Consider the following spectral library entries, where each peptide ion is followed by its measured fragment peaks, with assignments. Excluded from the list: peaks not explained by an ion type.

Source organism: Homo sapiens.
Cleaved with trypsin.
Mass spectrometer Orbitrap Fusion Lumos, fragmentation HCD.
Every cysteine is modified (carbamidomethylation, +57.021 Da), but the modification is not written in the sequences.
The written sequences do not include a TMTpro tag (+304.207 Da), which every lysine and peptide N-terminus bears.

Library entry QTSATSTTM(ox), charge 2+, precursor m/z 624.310
159.077 : 33 <internal-SA>
166.053 : 999 <y1>
171.076 : 72 <internal-TS-18>
189.087 : 21 <internal-TS>
203.102 : 151 <y2-64>
249.090 : 191 <y2-18>
267.101 : 863 <y2>
305.214 : 50 <tag ion>
350.138 : 68 <y3-18>
368.148 : 95 <y3>
405.278 : 29 <a1>
433.273 : 257 <b1>
437.170 : 32 <y4-18>
516.311 : 27 <b2-18>
534.321 : 220 <b2>
593.358 : 32 <a3>
603.341 : 127 <b3-18>
621.352 : 342 <b3>
664.394 : 102 <a4>
674.379 : 83 <b4-18>
692.389 : 690 <b4>
765.441 : 94 <a5>
775.425 : 152 <b5-18>
793.437 : 588 <b5>
852.474 : 101 <a6>
862.457 : 285 <b6-18>
880.468 : 300 <b6>
953.521 : 58 <a7>
963.505 : 357 <b7-18>
981.516 : 147 <b7>
1054.567 : 46 <a8>
1064.554 : 69 <b8-18>
1082.566 : 64 <b8>
Confidence: very strong